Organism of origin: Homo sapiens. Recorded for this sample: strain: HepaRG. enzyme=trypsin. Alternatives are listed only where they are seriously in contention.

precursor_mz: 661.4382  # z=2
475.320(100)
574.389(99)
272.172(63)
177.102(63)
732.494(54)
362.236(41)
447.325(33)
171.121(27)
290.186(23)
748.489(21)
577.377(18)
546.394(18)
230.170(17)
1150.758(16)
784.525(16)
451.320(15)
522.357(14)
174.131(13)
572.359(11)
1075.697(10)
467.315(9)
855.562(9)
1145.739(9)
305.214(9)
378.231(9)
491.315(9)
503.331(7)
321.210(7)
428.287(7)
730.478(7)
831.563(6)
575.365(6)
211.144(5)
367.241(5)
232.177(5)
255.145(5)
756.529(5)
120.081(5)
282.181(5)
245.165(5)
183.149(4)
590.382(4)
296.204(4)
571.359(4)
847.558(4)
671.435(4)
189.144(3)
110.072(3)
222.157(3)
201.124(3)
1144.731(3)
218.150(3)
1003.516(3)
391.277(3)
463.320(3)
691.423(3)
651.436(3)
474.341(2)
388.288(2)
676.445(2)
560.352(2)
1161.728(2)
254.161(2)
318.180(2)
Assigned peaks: -
Assignment: unidentified